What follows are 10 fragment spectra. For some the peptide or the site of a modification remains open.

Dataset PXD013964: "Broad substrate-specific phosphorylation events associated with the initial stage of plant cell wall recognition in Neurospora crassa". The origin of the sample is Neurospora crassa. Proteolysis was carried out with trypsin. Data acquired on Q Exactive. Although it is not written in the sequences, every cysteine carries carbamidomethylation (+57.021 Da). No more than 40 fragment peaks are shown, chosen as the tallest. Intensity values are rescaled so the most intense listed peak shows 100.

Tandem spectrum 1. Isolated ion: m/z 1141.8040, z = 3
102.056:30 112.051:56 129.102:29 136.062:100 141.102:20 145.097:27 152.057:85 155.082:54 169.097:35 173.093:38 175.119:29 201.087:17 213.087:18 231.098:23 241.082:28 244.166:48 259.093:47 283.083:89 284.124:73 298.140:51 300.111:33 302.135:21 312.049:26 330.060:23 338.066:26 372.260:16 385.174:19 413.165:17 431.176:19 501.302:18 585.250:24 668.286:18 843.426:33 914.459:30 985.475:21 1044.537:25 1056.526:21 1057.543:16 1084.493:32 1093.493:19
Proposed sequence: ATEEPAESAETVDTM(ox)DTTADADAAAAS(ph)SDEKPK with an M+2 precursor (50%); else ATEEPAESAETVDTM(ox)DTTADADAAAASS(ph)DEKPK with an M+2 precursor (35%)
Fragment annotation for the first candidate: 102.06: immonium E; 129.10: y1-H2O; 145.10: a2; 155.08: b2-H2O; 173.09: b2; 244.17: y2; 284.12: b3-H2O; 298.14: int. EPA; 302.14: b3; 372.26: y3; 385.17: int. PAES; 413.17: b4-H2O; 431.18: b4; 501.30: y4; 585.25: int. PAESAE; 843.43: y8-H3PO4; 914.46: y9-H3PO4; 1056.53: y11-H3PO4

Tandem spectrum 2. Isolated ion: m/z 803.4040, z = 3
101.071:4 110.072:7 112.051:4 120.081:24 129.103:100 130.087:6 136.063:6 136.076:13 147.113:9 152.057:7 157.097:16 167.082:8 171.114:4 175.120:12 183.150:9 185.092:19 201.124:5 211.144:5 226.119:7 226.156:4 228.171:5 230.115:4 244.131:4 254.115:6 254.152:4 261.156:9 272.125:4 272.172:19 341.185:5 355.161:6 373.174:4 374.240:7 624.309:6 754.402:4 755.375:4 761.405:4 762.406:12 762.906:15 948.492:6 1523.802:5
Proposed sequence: QSVAAEAGLAGGGEGGRRASIS(ph)PTK with an M+1 precursor (40%); else GVSRFARSYSSSASSSTSQNITK (15%)
Fragment annotation for the first candidate: 101.07: a1; 129.10: y1-H2O; 130.09: y1-NH3; 147.11: y1; 755.38: y15(2+); 948.49: b21(2+)

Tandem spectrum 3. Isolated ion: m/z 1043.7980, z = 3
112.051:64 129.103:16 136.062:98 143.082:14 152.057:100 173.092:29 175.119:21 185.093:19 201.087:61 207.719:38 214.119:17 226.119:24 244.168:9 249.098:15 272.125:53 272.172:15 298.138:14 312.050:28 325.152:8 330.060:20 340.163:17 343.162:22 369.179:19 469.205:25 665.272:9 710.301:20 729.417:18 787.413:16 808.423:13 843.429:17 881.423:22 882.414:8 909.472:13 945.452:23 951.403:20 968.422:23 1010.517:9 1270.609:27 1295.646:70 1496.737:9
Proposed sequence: QHFES(ph)AAGSAPQNEVAEPSTTTTTTTTQR with an M+1 precursor (30%); else QHFESAAGS(ph)APQNEVAEPSTTTTTTTTQR with an M+1 precursor (25%)
Fragment annotation for the first candidate: 175.12: y1; 249.10: b2-NH3; 808.42: y7; 909.47: y8; 968.42: b10-H3PO4; 1010.52: y9; 1295.65: y12

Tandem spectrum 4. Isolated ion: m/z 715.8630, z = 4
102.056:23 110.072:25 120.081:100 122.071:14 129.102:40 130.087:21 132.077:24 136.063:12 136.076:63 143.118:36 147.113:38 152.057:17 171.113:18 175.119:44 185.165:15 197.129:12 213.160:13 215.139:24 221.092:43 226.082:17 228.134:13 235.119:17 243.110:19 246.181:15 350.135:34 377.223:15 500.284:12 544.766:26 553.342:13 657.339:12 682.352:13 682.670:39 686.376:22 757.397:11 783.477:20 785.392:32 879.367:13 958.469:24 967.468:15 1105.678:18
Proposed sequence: NQSGISSSATEGPVGSKS(ph)PPKPLTPSIR with an M+1 precursor (20%); else NQSGISSSATEGPVGS(ph)KSPPKPLTPSIR with an M+1 precursor (10%); else NQSGIS(ph)SSATEGPVGSKSPPKPLTPSIR with an M+1 precursor (5%); else NQS(ph)GISSSATEGPVGSKSPPKPLTPSIR with an M+1 precursor (5%)
Fragment annotation for the first candidate: 102.06: immonium E; 175.12: y1; 226.08: b2-NH3; 228.13: y4-NH3(2+); 243.11: b2; 553.34: y10(2+); 783.48: y7; 1105.68: y10

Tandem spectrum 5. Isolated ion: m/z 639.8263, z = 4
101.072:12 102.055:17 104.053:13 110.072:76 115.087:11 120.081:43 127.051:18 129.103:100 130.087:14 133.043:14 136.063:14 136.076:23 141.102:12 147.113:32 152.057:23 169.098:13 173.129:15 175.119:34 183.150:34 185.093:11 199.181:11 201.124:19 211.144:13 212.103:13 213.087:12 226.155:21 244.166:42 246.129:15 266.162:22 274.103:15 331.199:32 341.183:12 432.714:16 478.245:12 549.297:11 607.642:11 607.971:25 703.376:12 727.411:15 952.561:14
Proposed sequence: GDTIHKPDPLSLEKADT(ph)QVVSPK with an M+1 precursor (25%); else GDTIHKPDPLS(ph)LEKADTQVVSPK with an M+1 precursor (20%); else GDTIHKPDPLSLEKADTQVVS(ph)PK with an M+1 precursor (10%)
Fragment annotation for the first candidate: 101.07: immonium Q; 102.06: immonium E; 110.07: immonium H; 129.10: y1-H2O; 130.09: y1-NH3; 147.11: y1; 226.16: y2-H2O; 244.17: y2; 274.10: b3; 331.20: y3; 341.18: int. KPD; 432.71: b8(2+); 478.25: int. HKPD

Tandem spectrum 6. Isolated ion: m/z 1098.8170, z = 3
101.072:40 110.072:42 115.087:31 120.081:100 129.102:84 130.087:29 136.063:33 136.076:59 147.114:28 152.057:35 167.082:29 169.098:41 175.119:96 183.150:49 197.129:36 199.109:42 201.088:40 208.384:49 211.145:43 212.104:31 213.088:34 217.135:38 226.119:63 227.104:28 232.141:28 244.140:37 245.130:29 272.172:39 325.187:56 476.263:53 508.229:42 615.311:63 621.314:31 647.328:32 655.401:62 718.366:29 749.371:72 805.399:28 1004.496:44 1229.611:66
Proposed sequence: NQQHIQPDEGYSEDPLNPQANSSCLKS(ph)R with an M+2 precursor (45%); else NQQHIQPDEGYSEDPLNPQANSS(ph)CLKSR with an M+2 precursor (15%); else NQQHIQPDEGYSEDPLNPQANS(ph)SCLKSR with an M+2 precursor (10%)
Fragment annotation for the first candidate: 101.07: immonium Q; 110.07: immonium H; 136.08: immonium Y; 175.12: y1; 244.14: y2-H3PO4; 325.19: int. PLN; 476.26: int. HIQP; 508.23: b4; 615.31: y11-H3PO4(2+); 621.31: b5; 749.37: b6; 1004.50: y9-H3PO4; 1229.61: y11-H3PO4

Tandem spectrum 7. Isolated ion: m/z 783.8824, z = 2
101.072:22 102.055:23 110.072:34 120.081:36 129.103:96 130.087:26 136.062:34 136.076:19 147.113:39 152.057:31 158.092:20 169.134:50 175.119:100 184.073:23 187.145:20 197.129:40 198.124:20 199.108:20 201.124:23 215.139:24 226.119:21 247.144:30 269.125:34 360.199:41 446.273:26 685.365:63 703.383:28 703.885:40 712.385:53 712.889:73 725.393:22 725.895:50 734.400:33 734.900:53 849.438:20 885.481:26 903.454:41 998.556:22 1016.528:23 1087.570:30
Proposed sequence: KSS(ph)GELTVPLDNAR (85%)
Fragment annotation: 102.06: immonium E; 158.09: y1-NH3; 175.12: y1; 198.12: b2-H2O; 199.11: b2-NH3; 360.20: y3; 685.37: y6; 734.90: parent-H3PO4(2+); 885.48: y8; 998.56: y9

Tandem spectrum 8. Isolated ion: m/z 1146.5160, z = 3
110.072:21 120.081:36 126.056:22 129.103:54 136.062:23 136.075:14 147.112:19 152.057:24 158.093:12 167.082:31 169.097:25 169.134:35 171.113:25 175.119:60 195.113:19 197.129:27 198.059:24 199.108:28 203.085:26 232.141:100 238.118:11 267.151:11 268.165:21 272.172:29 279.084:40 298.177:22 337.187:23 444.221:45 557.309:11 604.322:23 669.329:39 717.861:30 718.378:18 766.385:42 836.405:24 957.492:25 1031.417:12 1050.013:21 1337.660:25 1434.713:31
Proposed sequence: M(ox)MSQSSEASTSSVAAPVAS(ph)PPPPADVSTNPFHR with an M+1 precursor (55%)
Fragment annotation: 110.07: immonium H; 120.08: immonium F; 158.09: y1-NH3; 175.12: y1; 268.17: int. APV; 279.08: b2; 669.33: y12(2+); 717.86: y13(2+); 766.39: y14(2+); 957.49: y8; 1337.66: y12; 1434.71: y13

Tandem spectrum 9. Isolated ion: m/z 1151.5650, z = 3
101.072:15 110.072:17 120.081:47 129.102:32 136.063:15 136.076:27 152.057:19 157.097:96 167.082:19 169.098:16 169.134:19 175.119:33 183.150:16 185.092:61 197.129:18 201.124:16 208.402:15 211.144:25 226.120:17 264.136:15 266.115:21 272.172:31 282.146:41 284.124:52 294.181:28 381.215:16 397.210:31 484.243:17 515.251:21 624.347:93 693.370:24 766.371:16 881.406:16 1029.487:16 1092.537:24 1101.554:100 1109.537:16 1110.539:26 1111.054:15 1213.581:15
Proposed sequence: SPPVTGTAPLVLQTGVGYAHGPMSPMIS(ph)PPASPR with an M+2 precursor (50%); else SPPVTGTAPLVLQTGVGYAHGPMS(ph)PMISPPASPR with an M+2 precursor (5%)
Fragment annotation for the first candidate: 101.07: immonium Q; 110.07: immonium H; 136.08: immonium Y; 157.10: a2; 167.08: b2-H2O; 169.10: int. AP; 169.13: int. PV-CO; 175.12: y1; 183.15: int. PL-CO; 185.09: b2; 197.13: int. PV; 201.12: int. VT; 211.14: int. PL; 264.14: b3-H2O; 272.17: y2; 282.15: b3; 294.18: int. PPV; 381.22: b4; 624.35: y6; 1110.54: y22-H3PO4(2+)

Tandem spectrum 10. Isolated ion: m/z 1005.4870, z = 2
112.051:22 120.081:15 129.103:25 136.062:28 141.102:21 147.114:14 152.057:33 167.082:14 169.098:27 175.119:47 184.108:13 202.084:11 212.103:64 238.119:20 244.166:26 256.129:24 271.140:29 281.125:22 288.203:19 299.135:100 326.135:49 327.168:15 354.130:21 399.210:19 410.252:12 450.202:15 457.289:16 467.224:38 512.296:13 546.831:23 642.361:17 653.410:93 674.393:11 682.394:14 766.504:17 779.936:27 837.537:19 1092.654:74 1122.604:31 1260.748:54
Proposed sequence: DIEAGDSSLPAGSQAVIHSR (65%)
Fragment annotation: 175.12: y1; 399.21: y3; 512.30: y4; 682.39: y6; 1122.60: y11